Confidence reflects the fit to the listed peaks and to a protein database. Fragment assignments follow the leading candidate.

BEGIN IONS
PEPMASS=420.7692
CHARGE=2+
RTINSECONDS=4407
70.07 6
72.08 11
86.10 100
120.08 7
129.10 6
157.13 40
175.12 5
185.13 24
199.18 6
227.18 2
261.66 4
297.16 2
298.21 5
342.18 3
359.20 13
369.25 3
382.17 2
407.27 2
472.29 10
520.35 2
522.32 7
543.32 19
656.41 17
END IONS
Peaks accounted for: 70.07 imm. P | 86.10 imm. L/I | 157.13 a2 | 175.12 y1 | 185.13 b2 | 199.18 II-28 internal | 227.18 II internal | 298.21 b3 | 342.18 y3-17 | 359.20 y3 | 369.25 b4 | 472.29 y4 | 543.32 y5 | 656.41 y6
ID: AIIALPSR
Match confidence: almost certain, 99%
PTMs: none
Theoretical neutral mass: 839.5229 Da
Error: +1.1 ppm
Matched intensity: 86%
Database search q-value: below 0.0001
From protein: Acetyl-CoA hydrolase (CELE_ZK1320.9, Q09657)
Position in protein: 390-397
Taxon: Caenorhabditis elegans
Precursor neutral mass: 839.524 Da
Order taken from the database: A1-I2, P6-S7

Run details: The specimen is from Caenorhabditis elegans. Sample conditions: material: whole worms; extract: tryptic digest of worm lysate. The peptides come from proteins digested with trypsin. The instrument in this experiment was Q Exactive.